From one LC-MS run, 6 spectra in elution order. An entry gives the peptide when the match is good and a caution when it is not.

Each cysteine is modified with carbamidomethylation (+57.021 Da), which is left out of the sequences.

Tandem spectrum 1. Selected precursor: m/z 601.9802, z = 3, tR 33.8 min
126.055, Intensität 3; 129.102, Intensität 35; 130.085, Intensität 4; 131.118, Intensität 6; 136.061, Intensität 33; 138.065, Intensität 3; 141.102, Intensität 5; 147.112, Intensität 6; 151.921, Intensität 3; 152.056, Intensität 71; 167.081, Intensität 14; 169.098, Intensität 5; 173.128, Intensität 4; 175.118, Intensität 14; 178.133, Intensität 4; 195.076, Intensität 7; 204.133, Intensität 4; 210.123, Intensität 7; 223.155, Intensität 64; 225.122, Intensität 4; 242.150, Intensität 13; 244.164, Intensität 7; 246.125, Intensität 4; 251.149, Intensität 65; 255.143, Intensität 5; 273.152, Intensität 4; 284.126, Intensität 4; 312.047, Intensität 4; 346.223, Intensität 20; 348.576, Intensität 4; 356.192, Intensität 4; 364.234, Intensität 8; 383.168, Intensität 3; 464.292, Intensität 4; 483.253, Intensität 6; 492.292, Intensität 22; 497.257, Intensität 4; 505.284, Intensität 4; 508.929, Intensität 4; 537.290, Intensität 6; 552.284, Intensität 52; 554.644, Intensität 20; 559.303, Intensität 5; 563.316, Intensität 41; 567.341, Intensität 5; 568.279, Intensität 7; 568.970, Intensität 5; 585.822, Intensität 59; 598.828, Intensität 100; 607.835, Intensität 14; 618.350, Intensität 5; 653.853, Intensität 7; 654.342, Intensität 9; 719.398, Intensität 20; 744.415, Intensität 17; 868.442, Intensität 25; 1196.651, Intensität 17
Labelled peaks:
147.11 → y1+ +K
204.13 → y2+ +G
251.15 → b2+ +HL
364.23 → b3+ +L
492.29 → b4+ +Q
618.35 → b11++
129.10 → y1-H2O+
130.09 → y1-NH3+
273.15 → y3-H2O+
559.30 → y11-H3PO4++
607.84 → y12-H3PO4++
346.22 → b3-H2O+
223.16 → a2+
Likeliest peptide: HLLQPPPRPAQPT(ph)SGK
Assignment confidence: 50%
Next best: HLLQPPPRPAQPTS(ph)GK (confidence 40%)
The doubt is over which residue is modified.

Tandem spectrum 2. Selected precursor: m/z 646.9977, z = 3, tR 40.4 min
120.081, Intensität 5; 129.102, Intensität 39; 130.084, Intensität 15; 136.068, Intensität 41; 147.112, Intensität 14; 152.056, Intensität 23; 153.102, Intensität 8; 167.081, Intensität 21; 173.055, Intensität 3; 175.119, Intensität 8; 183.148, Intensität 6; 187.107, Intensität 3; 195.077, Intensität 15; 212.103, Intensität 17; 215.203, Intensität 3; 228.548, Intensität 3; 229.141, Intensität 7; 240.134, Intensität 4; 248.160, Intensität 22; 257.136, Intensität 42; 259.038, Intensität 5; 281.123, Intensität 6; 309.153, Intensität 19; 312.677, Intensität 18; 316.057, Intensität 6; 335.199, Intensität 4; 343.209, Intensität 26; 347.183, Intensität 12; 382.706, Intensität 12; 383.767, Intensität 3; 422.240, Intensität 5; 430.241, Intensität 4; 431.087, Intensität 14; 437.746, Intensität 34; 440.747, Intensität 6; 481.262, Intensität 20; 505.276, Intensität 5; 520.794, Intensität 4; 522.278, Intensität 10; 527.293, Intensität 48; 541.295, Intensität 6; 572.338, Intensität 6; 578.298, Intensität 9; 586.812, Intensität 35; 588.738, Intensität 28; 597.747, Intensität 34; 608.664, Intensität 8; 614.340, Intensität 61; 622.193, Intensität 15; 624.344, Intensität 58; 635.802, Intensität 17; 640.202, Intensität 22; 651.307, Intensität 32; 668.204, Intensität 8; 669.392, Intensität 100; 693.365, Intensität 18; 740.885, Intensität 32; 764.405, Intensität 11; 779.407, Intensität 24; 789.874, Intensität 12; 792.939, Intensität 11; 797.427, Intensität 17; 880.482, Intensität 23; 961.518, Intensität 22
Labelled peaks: no ion series assigned
Likeliest peptide: not identified

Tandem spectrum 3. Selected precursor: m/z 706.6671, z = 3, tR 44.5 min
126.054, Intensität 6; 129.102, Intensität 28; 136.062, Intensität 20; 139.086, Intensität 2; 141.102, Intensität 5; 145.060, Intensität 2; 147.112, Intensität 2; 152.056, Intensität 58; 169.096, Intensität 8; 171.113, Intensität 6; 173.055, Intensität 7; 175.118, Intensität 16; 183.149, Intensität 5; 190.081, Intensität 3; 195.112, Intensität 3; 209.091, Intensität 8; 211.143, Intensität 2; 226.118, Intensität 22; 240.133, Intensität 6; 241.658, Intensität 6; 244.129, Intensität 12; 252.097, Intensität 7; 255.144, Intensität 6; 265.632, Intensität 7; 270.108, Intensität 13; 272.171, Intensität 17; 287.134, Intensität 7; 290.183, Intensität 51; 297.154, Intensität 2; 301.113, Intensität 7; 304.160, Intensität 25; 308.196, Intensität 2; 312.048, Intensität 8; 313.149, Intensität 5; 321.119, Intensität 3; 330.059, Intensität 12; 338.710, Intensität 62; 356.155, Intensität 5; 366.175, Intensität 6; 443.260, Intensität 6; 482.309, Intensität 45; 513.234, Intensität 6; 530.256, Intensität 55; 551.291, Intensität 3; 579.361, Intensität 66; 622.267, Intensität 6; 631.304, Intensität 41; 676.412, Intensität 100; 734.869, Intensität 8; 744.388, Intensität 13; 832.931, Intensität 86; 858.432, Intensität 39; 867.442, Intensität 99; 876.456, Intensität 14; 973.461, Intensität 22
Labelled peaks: no ion series assigned
Likeliest peptide: unknown

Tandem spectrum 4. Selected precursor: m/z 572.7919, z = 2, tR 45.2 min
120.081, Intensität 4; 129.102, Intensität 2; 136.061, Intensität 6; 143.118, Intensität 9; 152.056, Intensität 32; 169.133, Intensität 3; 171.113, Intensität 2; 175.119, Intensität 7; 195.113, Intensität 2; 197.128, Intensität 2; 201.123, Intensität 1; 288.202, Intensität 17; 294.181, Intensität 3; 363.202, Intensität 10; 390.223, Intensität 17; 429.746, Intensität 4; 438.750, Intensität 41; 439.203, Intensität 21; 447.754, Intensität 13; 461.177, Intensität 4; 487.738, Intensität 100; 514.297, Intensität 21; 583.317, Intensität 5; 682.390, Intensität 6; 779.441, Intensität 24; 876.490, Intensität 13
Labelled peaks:
175.12 → y1+ +R
288.20 → y2+ +L
514.30 → y4+ +PE
487.74 → y8++
171.11 → b2+ +AV
583.32 → y5-H3PO4+
682.39 → y6-H3PO4+
779.44 → y7-H3PO4+
390.22 → y7-H3PO4++
876.49 → y8-H3PO4+
438.75 → y8-H3PO4++
143.12 → a2+
169.13 → int(VP-CO)
195.11 → int(PP)
197.13 → int(VP)
294.18 → int(VPP)
461.18 → int(PPVS(ph))
Likeliest peptide: AVPPVS(ph)PELR
Assignment confidence: 90%
Matched intensity: 75% | Bond coverage: 4 of 9 | Order taken from the database: A1-V2, P3-S6, P7-E8

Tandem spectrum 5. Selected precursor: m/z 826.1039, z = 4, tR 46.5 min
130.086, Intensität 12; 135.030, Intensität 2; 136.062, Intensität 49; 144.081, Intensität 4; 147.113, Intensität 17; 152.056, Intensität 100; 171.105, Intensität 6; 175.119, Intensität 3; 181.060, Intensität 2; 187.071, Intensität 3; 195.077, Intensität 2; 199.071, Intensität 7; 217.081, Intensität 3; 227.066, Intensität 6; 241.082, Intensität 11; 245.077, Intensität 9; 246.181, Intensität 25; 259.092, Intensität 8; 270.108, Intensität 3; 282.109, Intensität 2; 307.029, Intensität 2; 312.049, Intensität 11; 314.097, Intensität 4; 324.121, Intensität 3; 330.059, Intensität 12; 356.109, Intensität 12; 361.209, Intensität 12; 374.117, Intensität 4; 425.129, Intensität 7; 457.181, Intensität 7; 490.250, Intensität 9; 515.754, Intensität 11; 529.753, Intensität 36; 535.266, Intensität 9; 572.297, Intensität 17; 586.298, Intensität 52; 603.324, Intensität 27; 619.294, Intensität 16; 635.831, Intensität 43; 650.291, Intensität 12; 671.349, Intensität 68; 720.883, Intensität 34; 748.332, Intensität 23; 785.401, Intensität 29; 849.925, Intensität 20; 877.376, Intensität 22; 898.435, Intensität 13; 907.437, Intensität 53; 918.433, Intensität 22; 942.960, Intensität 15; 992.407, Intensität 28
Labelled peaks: no ion series assigned
Likeliest peptide: no reliable match

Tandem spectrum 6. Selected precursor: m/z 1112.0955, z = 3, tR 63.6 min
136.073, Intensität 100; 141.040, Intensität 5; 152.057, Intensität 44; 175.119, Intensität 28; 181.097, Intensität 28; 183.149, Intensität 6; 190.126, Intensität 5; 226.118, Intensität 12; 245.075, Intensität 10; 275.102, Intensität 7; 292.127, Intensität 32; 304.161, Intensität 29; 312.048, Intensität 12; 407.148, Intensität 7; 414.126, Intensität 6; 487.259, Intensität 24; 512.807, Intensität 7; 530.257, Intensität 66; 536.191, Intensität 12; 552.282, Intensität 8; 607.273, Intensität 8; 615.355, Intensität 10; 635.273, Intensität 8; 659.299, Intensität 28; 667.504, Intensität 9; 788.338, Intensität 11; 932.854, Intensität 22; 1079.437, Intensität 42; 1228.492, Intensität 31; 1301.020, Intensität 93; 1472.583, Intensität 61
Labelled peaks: no ion series assigned
Likeliest peptide: none found

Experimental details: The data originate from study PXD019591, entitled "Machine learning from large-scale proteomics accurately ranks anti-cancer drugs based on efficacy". Taxon: Homo sapiens. Conditions of this sample: material: cancer cell line. Protease used: trypsin. What were the spectra measured on? Q Exactive Plus.